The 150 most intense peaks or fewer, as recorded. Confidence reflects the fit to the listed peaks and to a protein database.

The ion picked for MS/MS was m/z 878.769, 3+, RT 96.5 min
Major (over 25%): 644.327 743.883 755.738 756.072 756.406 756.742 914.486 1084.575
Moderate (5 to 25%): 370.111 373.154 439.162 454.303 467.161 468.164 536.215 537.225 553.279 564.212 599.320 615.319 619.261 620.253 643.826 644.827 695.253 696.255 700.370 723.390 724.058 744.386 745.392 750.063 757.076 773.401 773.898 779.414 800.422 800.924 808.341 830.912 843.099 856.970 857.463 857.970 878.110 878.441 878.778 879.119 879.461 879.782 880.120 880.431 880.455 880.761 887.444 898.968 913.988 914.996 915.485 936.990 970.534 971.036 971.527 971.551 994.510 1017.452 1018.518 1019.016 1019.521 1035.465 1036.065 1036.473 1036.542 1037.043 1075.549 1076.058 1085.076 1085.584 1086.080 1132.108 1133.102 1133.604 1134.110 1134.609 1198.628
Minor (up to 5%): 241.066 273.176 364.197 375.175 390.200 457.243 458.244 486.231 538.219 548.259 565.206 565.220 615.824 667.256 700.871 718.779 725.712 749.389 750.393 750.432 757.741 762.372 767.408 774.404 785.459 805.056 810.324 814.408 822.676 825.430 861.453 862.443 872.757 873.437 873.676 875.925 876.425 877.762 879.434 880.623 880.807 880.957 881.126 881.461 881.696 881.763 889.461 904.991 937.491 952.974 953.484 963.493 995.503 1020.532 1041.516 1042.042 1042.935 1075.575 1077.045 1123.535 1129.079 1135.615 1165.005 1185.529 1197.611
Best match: C[Pyro-carbamidomethyl]PEPPMLNLISIGGQHQGVFGFPR [0.75]; else other [0.25]
Precursor neutral mass: 2633.285 Da
Fragment matches: 241.07 [b2+], 370.11 [b3+], 454.30 [int. LNLI], 467.16 [b4+], 468.16 [b4+ iso1], 536.22 [a5+], 553.28 [int. PPMLN], 564.21 [b5+], 565.22 [b5+ iso1], 615.32 [y11++], 615.82 [y11++ iso1], 643.83 [y12++], 644.33 [y12++ iso1], 644.83 [y12++ iso2], 667.26 [a6+], 695.25 [b6+], 696.26 [b6+ iso1], 700.37 [y13++], 700.87 [y13++ iso1], 743.88 [y14++], 744.39 [y14++ iso1], 755.74 [y21+++], 756.07 [y21+++ iso1], 756.41 [y21+++ iso2], 756.74 [y21+++ iso3], 779.41 [y7+], 800.42 [y15++], 800.92 [y15++ iso1], 808.34 [b7+], 856.97 [y16++], 872.76 [prec-H2O+++], 878.78 [prec+++], 879.12 [prec+++ iso1], 879.46 [prec+++ iso2], 904.99 [y17-H2O++], 913.99 [y17++], 914.49 [y17++ iso1], 915.00 [y17++ iso2], 970.53 [y18++], 971.04 [y18++ iso1], 1017.45 [b9-H2O+], 1035.47 [b9+], 1036.07 [y19++], 1036.47 [b9+ iso1], 1075.58 [y20-H2O++], 1084.58 [y20++], 1085.08 [y20++ iso1], 1085.58 [y20++ iso2], 1086.08 [y20++ iso3], 1133.10 [y21++], 1133.60 [y21++ iso1], 1134.11 [y21++ iso2], 1134.61 [y21++ iso3], 1197.61 [y22++]

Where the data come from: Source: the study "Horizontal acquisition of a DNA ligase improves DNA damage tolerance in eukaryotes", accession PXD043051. Sample origin: Adineta vaga. The proteins were cleaved with trypsin. Tandem mass spectra were obtained on timsTOF Pro.